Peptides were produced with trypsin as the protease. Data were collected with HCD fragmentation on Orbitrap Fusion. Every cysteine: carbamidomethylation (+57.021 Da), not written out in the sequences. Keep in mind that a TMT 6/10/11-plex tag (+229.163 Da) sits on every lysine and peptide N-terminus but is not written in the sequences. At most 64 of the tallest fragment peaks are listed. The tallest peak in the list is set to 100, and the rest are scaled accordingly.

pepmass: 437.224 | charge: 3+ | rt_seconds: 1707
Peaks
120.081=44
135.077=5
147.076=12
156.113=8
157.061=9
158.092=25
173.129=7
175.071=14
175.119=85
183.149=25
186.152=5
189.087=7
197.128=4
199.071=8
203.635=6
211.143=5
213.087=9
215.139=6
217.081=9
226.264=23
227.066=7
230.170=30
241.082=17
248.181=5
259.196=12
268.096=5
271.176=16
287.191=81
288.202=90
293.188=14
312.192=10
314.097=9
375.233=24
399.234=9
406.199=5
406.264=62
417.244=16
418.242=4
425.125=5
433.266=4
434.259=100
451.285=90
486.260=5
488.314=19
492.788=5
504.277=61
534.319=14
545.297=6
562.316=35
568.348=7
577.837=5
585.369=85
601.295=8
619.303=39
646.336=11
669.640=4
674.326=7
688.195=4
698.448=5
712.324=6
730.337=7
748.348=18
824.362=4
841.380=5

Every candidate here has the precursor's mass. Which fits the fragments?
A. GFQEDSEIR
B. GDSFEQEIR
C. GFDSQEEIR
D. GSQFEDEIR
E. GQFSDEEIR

GFQEDSEIR, option A. A count of matched b and y ions gives 9 for A, 5 for B, 5 for C, 4 for D and 6 for E.

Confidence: firm
Marked peaks: 120.081: imm F, 158.092: y1-NH3, 175.119: y1, 189.087: int. SE-CO, 199.071: int. SE-H2O, 217.081: int. SE, 230.170: tag ion, 259.196: a1, 271.176: y2-NH3, 287.191: b1, 288.202: y2, 399.234: y3-H2O, 406.264: a2, 417.244: y3, 434.259: b2, 486.260: y4-H2O, 504.277: y4, 534.319: a3, 562.316: b3, 601.295: y5-H2O, 619.303: y5, 674.326: b4-NH3, 730.337: y6-H2O, 748.348: y6